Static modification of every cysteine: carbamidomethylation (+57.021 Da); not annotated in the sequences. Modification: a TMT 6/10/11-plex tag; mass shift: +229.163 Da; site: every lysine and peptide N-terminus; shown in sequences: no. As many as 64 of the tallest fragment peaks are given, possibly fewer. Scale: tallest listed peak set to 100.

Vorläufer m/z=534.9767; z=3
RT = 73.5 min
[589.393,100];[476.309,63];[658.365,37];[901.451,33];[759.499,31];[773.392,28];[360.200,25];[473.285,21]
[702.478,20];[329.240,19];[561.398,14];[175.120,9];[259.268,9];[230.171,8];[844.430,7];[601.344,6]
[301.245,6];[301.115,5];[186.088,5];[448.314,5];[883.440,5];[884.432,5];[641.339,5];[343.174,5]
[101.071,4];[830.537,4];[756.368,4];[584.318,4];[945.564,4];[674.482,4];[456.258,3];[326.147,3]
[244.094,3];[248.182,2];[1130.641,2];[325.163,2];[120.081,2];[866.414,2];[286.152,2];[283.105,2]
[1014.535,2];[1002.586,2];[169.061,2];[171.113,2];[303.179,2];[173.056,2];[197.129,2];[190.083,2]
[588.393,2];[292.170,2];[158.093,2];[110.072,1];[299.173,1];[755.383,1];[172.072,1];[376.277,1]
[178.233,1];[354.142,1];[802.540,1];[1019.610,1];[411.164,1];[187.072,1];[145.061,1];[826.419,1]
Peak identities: 175.12 is y1; 303.18 is y2; 360.20 is y3; 473.29 is y4; 601.34 is y5; 658.37 is y6; 773.39 is y7; 844.43 is y8; 901.45 is y9; 1014.54 is y10; 329.24 is b1; 476.31 is b2; 589.39 is b3; 702.48 is b4; 759.50 is b5; 830.54 is b6; 945.56 is b7; 1002.59 is b8; 1130.64 is b9; 158.09 is y1-17; 286.15 is y2-17; 343.17 is y3-17; 456.26 is y4-17; 584.32 is y5-17; 641.34 is y6-17; 756.37 is y7-17; 884.43 is y9-17; 301.25 is a1; 448.31 is a2; 561.40 is a3; 674.48 is a4; 802.54 is a6; 145.06 is int. N(deam)G-28; 171.11 is int. IG; 173.06 is int. N(deam)G; 186.09 is int. GQ; 187.07 is int. AN(deam); 244.09 is int. GAN(deam); 299.17 is int. GQI; 301.12 is int. N(deam)GQ; 101.07 is imm. Q; 120.08 is imm. F; 230.17 is cleaved tag
Matches:
#1 VFLIGAN(deam)GQIGQR	99%
Formula: C69[13C]4H120N19[15N]O20
Calculated mass: 1601.9092 Da
Explained intensity: 92%
Bonds covered: 12 of 12
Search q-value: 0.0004
From protein: Uncharacterized sugar epimerase YhfK (yhfK, O07609)
Taxon: Bacillus subtilis
Precursor neutral mass: 1601.908 Da
Order not shown by the fragments: none

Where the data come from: Organism: Bacillus subtilis PY79. The digest was prepared with trypsin. Acquisition was done on Orbitrap Fusion.